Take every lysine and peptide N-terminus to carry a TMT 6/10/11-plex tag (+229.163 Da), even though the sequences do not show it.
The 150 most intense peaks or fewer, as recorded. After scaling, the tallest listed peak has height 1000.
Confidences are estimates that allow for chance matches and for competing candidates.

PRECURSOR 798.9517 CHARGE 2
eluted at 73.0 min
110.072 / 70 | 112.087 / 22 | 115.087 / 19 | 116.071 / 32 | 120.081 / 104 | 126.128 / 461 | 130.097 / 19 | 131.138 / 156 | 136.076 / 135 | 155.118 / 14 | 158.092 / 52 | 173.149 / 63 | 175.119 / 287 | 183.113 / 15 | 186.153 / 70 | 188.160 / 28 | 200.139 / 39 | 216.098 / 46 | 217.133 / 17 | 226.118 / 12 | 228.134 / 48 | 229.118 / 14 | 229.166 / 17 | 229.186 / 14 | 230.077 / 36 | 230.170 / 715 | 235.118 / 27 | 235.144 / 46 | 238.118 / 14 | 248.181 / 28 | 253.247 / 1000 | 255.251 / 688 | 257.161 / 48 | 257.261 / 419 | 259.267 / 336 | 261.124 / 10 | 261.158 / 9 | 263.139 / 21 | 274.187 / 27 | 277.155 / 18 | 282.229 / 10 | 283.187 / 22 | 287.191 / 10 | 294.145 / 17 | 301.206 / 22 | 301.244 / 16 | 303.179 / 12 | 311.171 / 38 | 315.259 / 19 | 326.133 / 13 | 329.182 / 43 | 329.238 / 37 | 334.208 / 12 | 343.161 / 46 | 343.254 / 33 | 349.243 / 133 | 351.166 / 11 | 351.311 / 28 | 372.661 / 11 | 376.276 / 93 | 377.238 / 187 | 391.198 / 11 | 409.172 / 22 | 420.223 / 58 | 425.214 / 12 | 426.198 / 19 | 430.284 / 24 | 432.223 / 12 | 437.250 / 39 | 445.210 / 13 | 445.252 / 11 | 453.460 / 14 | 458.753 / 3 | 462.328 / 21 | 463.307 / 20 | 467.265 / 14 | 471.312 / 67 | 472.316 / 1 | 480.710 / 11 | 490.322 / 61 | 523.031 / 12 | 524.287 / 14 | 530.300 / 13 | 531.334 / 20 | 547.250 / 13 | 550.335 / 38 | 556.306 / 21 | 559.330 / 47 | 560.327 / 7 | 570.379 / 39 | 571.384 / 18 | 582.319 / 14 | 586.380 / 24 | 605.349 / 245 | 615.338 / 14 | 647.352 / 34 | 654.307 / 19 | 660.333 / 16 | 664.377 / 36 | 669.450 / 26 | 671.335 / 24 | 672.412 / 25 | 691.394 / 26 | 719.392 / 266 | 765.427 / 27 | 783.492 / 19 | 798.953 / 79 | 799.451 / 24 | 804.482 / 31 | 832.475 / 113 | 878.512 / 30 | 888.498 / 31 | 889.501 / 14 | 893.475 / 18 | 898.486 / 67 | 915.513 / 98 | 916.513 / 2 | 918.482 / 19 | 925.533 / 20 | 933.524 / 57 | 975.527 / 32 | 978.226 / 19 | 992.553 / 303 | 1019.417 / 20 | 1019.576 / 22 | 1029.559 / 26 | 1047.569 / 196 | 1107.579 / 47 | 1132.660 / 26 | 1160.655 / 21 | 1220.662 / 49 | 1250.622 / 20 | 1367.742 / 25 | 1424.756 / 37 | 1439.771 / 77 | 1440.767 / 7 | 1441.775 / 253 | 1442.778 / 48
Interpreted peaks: 175.119 is y1 | 274.187 is y2 | 437.250 is y3 | 550.335 is y4 | 664.377 is y5 | 765.427 is y6 | 878.512 is y7 | 992.553 is y8 | 1107.579 is y9 | 1220.662 is y10 | 377.238 is b1 | 490.322 is b2 | 605.349 is b3 | 719.392 is b4 | 832.475 is b5 | 933.524 is b6 | 1047.569 is b7 | 1160.655 is b8 | 158.092 is y1-17 | 257.161 is y2-17 | 420.223 is y3-17 | 647.352 is y5-17 | 975.527 is y8-17 | 915.513 is b6-18 | 1029.559 is b7-18 | 349.243 is a1 | 462.328 is a2 | 691.394 is a4 | 804.482 is a5 | 1019.576 is a7 | 1132.660 is a8 | 798.953 is parent^2+ | 311.171 is internal NLT-18 | 329.182 is internal NLT | 343.161 is internal LDN | 391.198 is internal NIY | 112.087 is imm R-17 | 120.081 is imm F | 136.076 is imm Y | 230.170 is whole tag | 126.128 is reporter | 131.138 is reporter | 799.451 is parent^2+ isotope | 916.513 is b6-18 isotope
Possible identities:
- FLDNLTNIYVR (confidence 0.99)
PTMs: only the fixed ones; Chemical formula: C71[13C]4H118N17[15N]O20; Calculated mass: 1595.8874 Da; Precursor mass error: +0.9 ppm; Bonds covered: 10 of 10; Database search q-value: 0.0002; Organism: Pisum sativum; Measured neutral mass: 1595.889 Da; Residues the ladder does not order: none

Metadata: The sample was taken from Lathyrus oleraceus subsp. oleraceus. The digestion used trypsin. Run on Q Exactive.